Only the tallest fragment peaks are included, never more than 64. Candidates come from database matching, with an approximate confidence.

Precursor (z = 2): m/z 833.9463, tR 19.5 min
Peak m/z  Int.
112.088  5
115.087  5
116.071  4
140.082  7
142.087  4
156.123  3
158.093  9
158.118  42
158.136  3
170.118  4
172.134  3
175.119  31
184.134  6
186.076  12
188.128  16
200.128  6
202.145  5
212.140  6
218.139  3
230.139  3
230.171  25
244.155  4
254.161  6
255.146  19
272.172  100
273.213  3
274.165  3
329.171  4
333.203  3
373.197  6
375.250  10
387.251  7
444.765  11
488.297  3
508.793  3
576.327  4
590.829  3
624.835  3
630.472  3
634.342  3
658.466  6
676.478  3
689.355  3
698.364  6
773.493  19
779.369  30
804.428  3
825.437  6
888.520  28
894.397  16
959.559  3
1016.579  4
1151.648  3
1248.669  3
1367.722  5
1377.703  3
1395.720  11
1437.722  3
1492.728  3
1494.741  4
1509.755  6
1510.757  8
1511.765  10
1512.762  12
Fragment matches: 112.09 (immonium R-NH3) | 158.09 (y1-NH3) | 175.12 (y1) | 230.17 (whole tag) | 254.16 (y2-H2O) | 255.15 (y2-NH3) | 272.17 (y2) | 273.21 (a1) | 508.79 (b6^2+) | 624.84 (b8-H2O^2+) | 630.47 (a2) | 658.47 (b2) | 689.36 (b9-H2O^2+) | 698.36 (b9^2+) | 773.49 (b3) | 779.37 (y7) | 825.44 (parent-NH3^2+) | 888.52 (b4) | 894.40 (y8) | 959.56 (b5) | 1016.58 (b6) | 1248.67 (b8-H2O) | 1367.72 (a9) | 1377.70 (b9-H2O) | 1395.72 (b9)
Peptide candidates:
#1 [TMT6plex]-AK[TMT6plex]N[Deamidated]DAGYSEPR	0.99
Elemental formula: C66[13C]8H117N17[15N]2O24
Mass error: +3.1 ppm
Intensity explained: 59%
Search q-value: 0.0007
Protein match: Titin (Ttn, A2ASS6)
Residues: 30409-30419
Order taken from the database: A1-K2, Y7-E9

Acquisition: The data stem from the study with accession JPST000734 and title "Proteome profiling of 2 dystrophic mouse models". organism=Mus musculus. Experimental condition: strain: C57BL/6 background; material: tibialis anterior muscle; health: mixed: healthy and Duchenne muscular dystrophy models; time: 16 weeks of age; multiplexed genotypes: wild type, mdx, mdx52 (3 mice each); fraction: IEF fraction 47. The proteins had been digested by trypsin. Instrument: Q Exactive, HCD.